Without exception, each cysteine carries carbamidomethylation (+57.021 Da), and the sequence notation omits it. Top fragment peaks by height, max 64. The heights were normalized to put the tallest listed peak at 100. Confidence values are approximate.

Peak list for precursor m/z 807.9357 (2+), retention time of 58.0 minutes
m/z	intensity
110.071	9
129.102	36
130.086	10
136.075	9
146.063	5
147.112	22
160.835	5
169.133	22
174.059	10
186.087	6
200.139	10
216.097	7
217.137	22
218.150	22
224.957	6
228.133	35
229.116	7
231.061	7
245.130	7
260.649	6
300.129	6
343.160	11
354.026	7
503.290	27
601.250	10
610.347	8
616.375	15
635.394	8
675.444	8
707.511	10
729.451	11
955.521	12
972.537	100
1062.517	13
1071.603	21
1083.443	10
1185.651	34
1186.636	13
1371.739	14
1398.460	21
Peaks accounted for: 972.54 is y8; 228.13 is internal-LN; 1185.65 is y10; 503.29 is y4; 217.14 is a2; 1071.60 is y9; 616.38 is y5; 955.52 is y8-NH3; 729.45 is y6; 343.16 is internal-VNE; 200.14 is internal-LN-CO; 245.13 is b2; 216.10 is internal-NT; 300.13 is internal-NAN; 186.09 is internal-NA
Best match: IMNANVNELILNTR
Conf.: 99%
Other candidates: -
PTMs: none | Precursor error: +0.6 ppm | Cleavages seen: 7 of 13 | From protein: Major royal jelly protein 1 (Mrjp1, O18330) | Organism: Apis mellifera | Neutral mass: 1613.857 Da | Order not fixed by the main ion series: I1-M2, N3-A4, N7-E8, L11-R14

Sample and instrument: Organism(s): Apis mellifera. The proteins were cleaved with trypsin. Instrument of acquisition: Q Exactive.